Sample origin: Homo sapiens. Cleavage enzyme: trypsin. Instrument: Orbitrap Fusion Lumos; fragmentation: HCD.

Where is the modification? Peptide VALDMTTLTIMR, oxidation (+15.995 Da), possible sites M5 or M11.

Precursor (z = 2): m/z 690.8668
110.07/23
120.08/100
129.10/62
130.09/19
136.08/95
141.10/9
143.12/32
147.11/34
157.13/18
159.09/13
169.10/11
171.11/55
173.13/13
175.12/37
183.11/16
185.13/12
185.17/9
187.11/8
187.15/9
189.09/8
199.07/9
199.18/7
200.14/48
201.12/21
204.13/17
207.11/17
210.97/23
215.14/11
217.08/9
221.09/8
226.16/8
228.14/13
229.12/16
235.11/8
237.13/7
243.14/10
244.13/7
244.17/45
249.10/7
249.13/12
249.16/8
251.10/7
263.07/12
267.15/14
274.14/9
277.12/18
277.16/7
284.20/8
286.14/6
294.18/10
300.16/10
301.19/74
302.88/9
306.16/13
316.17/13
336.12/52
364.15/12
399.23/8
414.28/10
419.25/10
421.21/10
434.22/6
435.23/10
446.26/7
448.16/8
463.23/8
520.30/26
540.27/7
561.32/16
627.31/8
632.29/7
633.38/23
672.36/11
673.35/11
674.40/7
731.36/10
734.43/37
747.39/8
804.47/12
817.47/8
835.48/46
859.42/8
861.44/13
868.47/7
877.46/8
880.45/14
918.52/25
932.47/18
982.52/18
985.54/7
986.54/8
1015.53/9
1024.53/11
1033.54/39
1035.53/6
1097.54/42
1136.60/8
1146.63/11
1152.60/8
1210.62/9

Position of the modification: M5. Written out: VALDM[Oxidation]TTLTIMR. Take y4 at 520.30, y6 at 734.43 and y7 at 835.48: this evidence fits M5 and not M11.

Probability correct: 0.99
Fragment matches: a2 = 143.12, b2 = 171.11, y1 = 175.12, b3 = 284.20, internal ALD = 300.16, y2 = 306.16, b4 = 399.23, y3 = 419.25, internal M[Oxidation]TTL = 463.23, y4 = 520.30, y9-H2O^2 = 540.27, y5 = 633.38, y6 = 734.43, y7-H2O = 817.47, y7 = 835.48, b8 = 861.44, y8-CH4SO = 918.52, y8 = 982.52, y9-CH4SO = 1033.54, y9 = 1097.54, y10-CH4SO = 1146.63, y10 = 1210.62
Likely co-fragmented peptide: YGDLANWM[Oxidation]IPGK, 2+, precursor 690.84. Ions: y1 = 147.11, y2 = 204.13, b2 = 221.09, y3 = 301.19, b3 = 336.12, y4 = 414.28, y6 = 747.39, y8 = 932.47